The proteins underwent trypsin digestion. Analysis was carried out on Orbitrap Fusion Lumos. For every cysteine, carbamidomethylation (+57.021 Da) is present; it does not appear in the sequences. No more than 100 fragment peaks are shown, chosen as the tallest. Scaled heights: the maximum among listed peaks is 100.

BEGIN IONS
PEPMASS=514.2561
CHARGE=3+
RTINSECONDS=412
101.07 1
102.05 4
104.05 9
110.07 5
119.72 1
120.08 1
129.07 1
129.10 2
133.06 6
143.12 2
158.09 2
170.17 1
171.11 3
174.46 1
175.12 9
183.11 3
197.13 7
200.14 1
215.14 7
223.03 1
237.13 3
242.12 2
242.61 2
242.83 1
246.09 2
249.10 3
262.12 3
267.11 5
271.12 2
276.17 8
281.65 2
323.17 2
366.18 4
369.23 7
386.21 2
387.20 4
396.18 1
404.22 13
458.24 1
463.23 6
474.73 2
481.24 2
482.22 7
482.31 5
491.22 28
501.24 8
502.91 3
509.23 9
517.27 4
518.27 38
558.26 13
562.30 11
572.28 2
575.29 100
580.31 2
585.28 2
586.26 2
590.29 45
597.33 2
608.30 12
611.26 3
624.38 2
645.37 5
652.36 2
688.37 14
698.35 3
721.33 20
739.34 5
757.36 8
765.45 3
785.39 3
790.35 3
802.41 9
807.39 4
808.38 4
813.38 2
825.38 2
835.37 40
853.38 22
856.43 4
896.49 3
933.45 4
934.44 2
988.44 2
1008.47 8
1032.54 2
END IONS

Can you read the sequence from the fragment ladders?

For precursor m/z 514.2561 and charge 3+: neutral mass 1539.746 Da.

y series (read from the C-terminus; start 19.018, water plus a proton):
y1 175.12: +156.10 = R
y2 276.17: +101.05 = T
y3 404.22: +128.05 = Q
y4 518.27: +114.05 = N
y5 575.29: +57.02 = G
y6 688.37: +113.08 = L/I
y7 802.41: +114.04 = N
y8 933.45: +131.04 = M
MH+ - last y ion: 607.30 = a stretch of undetermined residues

b ions: N-terminus first, starting mass one proton (1.007):
b? 509.23: +508.22 = a stretch of undetermined residues
b? 608.30: +99.07 = V
b? 739.34: +131.04 = M
b? 853.38: +114.04 = N

From these steps alone: <508.22>VMNLGNQTR. L is written for L/I.

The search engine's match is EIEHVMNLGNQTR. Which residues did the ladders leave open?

EIEH accounts for the 508.22 gap (calc. 508.228).
Its calculated mass is 1539.746 Da, and the precursor gives 1539.746.

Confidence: firm, 99%
Annotated peaks: 101.07: imm. Q, 102.05: a1, 104.05: imm. M, 110.07: imm. H, 143.12: internal LG-CO, 158.09: y1-NH3, 171.11: internal LG, 175.12: y1, 215.14: a2, 237.13: internal HV, 246.09: internal MN, 249.10: internal EH-H2O, 267.11: internal EH, 276.17: y2, 366.18: internal EHV, 386.21: y3-H2O, 387.20: y3-NH3, 404.22: y3, 474.73: b8-H2O(2+), 481.24: a4, 491.22: b4-H2O, 501.24: y4-NH3, 509.23: b4, 518.27: y4, 558.26: y5-NH3, 575.29: y5, 580.31: a5, 590.29: b5-H2O, 608.30: b5, 688.37: y6, 721.33: b6-H2O, 739.34: b6, 785.39: y7-NH3, 802.41: y7, 835.37: b7-H2O, 853.38: b7, 933.45: y8